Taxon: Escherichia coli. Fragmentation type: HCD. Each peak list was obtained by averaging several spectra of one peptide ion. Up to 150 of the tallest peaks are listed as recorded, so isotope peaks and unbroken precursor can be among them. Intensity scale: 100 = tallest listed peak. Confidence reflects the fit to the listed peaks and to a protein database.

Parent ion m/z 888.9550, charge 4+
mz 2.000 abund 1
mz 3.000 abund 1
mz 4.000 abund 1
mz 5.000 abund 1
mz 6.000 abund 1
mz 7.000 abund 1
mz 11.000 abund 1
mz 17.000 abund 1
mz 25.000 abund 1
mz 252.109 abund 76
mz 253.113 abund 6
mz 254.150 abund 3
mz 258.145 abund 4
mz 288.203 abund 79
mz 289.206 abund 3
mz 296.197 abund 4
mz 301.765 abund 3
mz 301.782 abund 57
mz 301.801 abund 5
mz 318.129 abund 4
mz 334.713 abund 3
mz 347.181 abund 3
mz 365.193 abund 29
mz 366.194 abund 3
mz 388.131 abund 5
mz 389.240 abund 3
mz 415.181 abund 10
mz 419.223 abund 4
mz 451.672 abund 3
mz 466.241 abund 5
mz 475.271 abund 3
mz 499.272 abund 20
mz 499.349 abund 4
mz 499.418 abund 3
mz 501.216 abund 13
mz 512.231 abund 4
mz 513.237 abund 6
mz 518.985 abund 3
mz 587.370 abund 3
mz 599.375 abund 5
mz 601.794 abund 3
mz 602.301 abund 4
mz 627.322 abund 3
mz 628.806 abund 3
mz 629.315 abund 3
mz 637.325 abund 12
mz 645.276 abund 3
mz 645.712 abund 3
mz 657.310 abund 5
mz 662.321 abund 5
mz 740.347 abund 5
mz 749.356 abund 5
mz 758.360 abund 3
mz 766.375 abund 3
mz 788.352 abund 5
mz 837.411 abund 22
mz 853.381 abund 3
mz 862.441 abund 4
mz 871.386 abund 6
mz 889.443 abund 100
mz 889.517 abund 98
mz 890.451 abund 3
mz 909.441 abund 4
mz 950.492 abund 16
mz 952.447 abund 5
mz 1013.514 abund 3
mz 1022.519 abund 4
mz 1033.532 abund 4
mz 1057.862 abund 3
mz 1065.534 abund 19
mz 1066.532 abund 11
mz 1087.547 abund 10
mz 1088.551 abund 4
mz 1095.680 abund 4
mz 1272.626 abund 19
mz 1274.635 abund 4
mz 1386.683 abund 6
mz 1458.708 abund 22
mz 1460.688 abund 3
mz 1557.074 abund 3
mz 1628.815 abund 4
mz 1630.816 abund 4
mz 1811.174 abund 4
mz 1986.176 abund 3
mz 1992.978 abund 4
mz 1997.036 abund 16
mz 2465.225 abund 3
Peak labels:
- 288.203: y_2+
- 637.325: y_5+
- 766.375: y_6+
- 837.411: y_7+
- 950.492: y_8+
- 1087.547: y_9+
- 1272.626: y_11+
- 1458.708: y_12+
- 1628.815: y_14+
- 629.315: y_17+++
- 662.321: y_18+++
- 252.109: b_2+
- 365.193: b_3+
- 466.241: b_4+
- 952.447: b_9+
- 1065.534: b_10+
- 601.794: b_11++
- 749.356: y_6-NH3+
- 1033.532: y_19-H2O++
- 347.181: b_3-H2O+
- 628.806: b_12-NH3++
- 296.197: internal PVV
- 253.113: b_2+ isotope
- 289.206: y_2+ isotope
- 366.194: b_3+ isotope
- 602.301: b_11++ isotope
- 1066.532: b_10+ isotope
- 1088.551: y_9+ isotope
Top hit: NHLTGETQALHAPVVVN[+0.9840]AAGIWGQHIAEYADLR - 99%
Modifications: deamidation on N17; Formula: C158H242N46O48; Calculated mass: 3551.7910 Da; Bond coverage: 17 of 32; From protein: Anaerobic glycerol-3-phosphate dehydrogenase subunit A (glpA, P0A9C0); Species: Escherichia coli; Residues the ladder does not order: N1-H2, G5-A9, A12-V15, N17-A19, G20-I21, G23-Q24, Y29-D31, L32-R33